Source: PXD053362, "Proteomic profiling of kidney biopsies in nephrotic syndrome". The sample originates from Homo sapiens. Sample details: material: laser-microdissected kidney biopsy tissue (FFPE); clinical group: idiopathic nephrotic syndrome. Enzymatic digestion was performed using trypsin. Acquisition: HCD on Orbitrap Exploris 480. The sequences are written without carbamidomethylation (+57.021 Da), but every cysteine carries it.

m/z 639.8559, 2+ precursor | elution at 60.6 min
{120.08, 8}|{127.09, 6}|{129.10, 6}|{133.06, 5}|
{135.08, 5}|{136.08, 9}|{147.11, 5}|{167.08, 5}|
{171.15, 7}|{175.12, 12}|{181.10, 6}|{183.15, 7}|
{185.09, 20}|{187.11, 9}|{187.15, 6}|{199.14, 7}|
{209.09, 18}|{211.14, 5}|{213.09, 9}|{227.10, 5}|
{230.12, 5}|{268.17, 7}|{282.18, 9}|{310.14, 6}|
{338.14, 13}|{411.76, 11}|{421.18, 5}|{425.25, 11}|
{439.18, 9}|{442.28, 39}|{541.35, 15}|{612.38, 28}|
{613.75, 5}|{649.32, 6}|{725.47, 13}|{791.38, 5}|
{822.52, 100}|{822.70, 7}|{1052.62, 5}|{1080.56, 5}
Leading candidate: EPETPLAVPGLR
Match confidence: 0.99
Could also be: -
Modifications: none
Matched intensity: 67%
Cleavages seen: 7 of 11
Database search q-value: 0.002
Taxon: Homo sapiens
Measured neutral mass: 1277.697 Da
Order not fixed by the main ion series: E1-P2, E3-T4, P9-L11
What each peak is:
175.12 y1
183.15 internal-PL-CO
209.09 b2-H2O
211.14 internal-PL
227.10 b2
268.17 internal-AVP
282.18 internal-PLA
338.14 b3-H2O
411.76 y8²⁺
425.25 y4-NH3
439.18 b4-H2O
442.28 y4
541.35 y5
612.38 y6
649.32 b6-H2O
725.47 y7
822.52 y8
1052.62 y10